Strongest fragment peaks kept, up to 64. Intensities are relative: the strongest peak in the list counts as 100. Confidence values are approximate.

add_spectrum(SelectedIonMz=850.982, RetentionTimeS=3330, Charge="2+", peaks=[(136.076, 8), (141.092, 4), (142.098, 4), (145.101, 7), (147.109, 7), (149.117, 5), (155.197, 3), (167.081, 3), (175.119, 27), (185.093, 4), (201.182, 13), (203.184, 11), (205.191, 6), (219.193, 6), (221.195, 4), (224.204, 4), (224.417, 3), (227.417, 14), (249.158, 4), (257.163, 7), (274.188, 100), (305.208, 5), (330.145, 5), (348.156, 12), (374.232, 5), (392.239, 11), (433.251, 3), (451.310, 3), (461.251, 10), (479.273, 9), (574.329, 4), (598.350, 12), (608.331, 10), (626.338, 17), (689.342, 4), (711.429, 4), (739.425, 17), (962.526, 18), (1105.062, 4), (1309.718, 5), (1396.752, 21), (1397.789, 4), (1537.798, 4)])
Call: [+304.2054]-SSFLPSYIIDVR
Confidence in the match: 98%
Alternatives: nothing close
Modified residues: an iTRAQ 8-plex tag on the N-terminus | Monoisotopic mass: 1699.9452 Da | Explained intensity: 63% | From protein: Cleavage and polyadenylation specificity factor subunit 1 (CPSF1, A0A452EST8) | Location: 186-197 | Taxon: Capra hircus | Measured neutral mass: 1699.949 Da | Residues the ladder does not order: P5-D10
Annotation:
immonium Y: 136.076
int(PS-H2O): 167.081
y1: 175.119
int(PS): 185.093
y2-NH3: 257.163
y2: 274.188
int(PSY-H2O): 330.145
int(PSY): 348.156
b1: 392.239
b2: 479.273
a3: 598.350
b3-H2O: 608.331
b3: 626.338
int(PSYIID): 689.342
a4: 711.429
b4: 739.425
y8: 962.526
y11: 1309.718

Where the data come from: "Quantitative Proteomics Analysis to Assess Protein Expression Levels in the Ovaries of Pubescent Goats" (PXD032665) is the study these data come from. The sample is from Capra hircus. Recorded for this sample: strain: Anhui white goat; material: ovary; itraq mix: prepubertal and pubertal ovaries. The sample was digested using trypsin. Which instrument? Q Exactive HF.